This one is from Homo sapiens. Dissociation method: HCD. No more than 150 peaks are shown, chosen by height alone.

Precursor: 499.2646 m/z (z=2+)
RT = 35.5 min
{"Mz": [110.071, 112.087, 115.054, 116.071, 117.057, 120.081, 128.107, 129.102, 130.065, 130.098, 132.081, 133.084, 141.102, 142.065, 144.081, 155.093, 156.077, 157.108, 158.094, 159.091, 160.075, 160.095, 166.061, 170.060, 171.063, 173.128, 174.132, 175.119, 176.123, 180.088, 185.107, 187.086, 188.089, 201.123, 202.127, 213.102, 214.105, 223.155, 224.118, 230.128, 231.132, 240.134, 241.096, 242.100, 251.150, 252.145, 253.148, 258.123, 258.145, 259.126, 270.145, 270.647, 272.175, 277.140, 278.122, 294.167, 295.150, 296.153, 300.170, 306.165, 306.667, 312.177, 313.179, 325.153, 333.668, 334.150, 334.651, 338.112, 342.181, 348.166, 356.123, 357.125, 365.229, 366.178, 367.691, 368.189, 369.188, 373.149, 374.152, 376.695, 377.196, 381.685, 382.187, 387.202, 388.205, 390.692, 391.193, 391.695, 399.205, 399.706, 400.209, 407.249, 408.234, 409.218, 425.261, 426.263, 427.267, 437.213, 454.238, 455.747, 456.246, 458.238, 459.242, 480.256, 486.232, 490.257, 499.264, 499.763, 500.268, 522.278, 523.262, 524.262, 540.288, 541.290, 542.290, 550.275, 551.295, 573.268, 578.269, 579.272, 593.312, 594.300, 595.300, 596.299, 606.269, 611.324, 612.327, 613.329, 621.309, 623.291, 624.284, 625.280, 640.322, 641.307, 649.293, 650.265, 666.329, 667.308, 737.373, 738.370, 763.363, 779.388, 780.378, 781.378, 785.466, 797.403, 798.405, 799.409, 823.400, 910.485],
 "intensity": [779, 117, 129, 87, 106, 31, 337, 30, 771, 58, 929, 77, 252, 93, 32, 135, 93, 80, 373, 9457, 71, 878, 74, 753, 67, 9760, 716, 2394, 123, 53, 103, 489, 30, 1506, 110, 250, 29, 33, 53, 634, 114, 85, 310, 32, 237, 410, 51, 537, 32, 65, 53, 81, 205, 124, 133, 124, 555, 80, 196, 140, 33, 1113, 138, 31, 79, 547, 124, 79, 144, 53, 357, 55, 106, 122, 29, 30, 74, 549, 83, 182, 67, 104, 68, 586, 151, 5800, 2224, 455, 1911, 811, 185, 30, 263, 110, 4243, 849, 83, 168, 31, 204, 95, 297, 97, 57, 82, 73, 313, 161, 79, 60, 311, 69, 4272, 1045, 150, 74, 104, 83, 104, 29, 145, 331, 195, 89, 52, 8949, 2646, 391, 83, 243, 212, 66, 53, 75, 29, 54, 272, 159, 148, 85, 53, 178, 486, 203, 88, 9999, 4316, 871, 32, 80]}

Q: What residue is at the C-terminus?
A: Arginine [R].

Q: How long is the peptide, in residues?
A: Length: 8 residues.

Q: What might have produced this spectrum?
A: SLWADIHR 0.99

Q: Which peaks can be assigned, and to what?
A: 797.403: y6, 173.128: a2, 159.091: imm. W, 611.324: y5, 390.692: y6-NH3^2, 798.405: y6 13C, 540.288: y4, 425.261: y3, 612.327: y5 13C, 175.119: y1, 391.193: y6-NH3^2 13C, 399.205: y6^2, 201.123: b2, 312.177: y2, 541.290: y4 13C, 160.095: imm. W 13C, 799.409: y6 13C2, 426.263: y3 13C, 399.706: y6^2 13C, 110.071: imm. H, 174.132: a2 13C, 230.128: WA-CO internal, 387.202: b3, 295.150: y2-NH3, 373.149: WAD internal, 258.123: WA internal, 780.378: y6-NH3, 391.695: y6-NH3^2 13C2, 613.329: y5 13C2, 158.094: y1-NH3, 594.300: y5-NH3, 499.264: parent^2, 523.262: y4-NH3, 458.238: b4, 408.234: y3-NH3, 251.150: IH internal, 272.175: LW-CO internal, 455.747: y7^2, 781.378: y6-NH3 13C, 300.170: LW internal, 595.300: y5-NH3 13C, 400.209: y6^2 13C2, 779.388: y6-H2O, 437.213: ADIH internal, 499.763: parent^2 13C, 388.205: b3 13C, 542.290: y4 13C2, 593.312: y5-H2O, 306.165: y5^2, 313.179: y2 13C, 294.167: y2-H2O, 176.123: y1 13C, 366.178: DIH internal, 112.087: imm. R-NH3, 231.132: WA-CO internal 13C, 202.127: b2 13C, 459.242: b4 13C, 456.246: y7^2 13C, 596.299: y5-NH3 13C2, 427.267: y3 13C2, 374.152: WAD internal 13C, 573.268: b5, 486.232: LWAD internal, 270.647: y4^2, 157.108: y1-H2O, 296.153: y2-NH3 13C, 910.485: y7, 500.268: parent^2 13C2, 369.188: b3-H2O, 490.257: parent-H2O^2, 524.262: y4-NH3 13C, 259.126: WA internal 13C, 522.278: y4-H2O, 306.667: y5^2 13C, 223.155: IH-CO internal, 823.400: b7, 407.249: y3-H2O

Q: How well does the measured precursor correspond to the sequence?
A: The m/z should be 499.2643 in theory, so the error is +0.5 ppm.

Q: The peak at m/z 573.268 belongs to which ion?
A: At m/z 573.268 the ion is b5, which denotes the first 5 residues (SLWAD), charge 1+.

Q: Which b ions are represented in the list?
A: b2, b3, b4, b5 and b7.

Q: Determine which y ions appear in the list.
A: y1, y2, y3, y4, y5, y6 and y7.